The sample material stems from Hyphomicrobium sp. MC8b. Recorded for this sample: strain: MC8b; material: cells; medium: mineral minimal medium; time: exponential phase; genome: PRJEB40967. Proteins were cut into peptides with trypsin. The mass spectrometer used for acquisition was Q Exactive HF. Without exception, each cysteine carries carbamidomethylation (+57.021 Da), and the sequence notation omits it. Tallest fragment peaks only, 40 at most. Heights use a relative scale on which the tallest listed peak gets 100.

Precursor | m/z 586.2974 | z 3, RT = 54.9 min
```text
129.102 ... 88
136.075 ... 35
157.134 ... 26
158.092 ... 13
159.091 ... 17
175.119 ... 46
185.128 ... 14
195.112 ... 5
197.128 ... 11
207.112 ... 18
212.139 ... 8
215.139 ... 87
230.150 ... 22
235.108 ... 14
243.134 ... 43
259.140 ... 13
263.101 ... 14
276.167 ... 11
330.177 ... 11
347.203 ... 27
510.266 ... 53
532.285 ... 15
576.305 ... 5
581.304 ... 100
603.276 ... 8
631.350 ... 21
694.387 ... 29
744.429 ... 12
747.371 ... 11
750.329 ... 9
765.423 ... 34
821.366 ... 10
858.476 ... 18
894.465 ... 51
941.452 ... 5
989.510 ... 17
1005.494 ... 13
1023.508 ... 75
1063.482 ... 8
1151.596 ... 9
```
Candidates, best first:
- LEFDTKEEAIAYATR: very strong, 99%
Elemental formula: C78H121N19O27 | Calculated mass: 1755.8679 Da | Error: +1.4 ppm | Share of listed intensity explained: 76% | Precursor neutral mass: 1755.870 Da | Order taken from the database: L1-E2, F3-T5
Annotated peaks:
  136.075 Y immonium
  157.134 internal-AI-CO
  158.092 y1-NH3
  175.119 y1
  185.128 internal-AI
  207.112 internal-AY-CO
  212.139 internal-TK-H2O
  215.139 a2
  230.150 internal-TK
  235.108 internal-AY
  243.134 b2
  259.140 y2-NH3
  263.101 internal-FD
  276.167 y2
  330.177 y3-NH3
  347.203 y3
  510.266 y4
  576.305 y10^2
  581.304 y5
  694.387 y6
  765.423 y7
  894.465 y8
  1005.494 y9-H2O
  1023.508 y9
  1063.482 b9
  1151.596 y10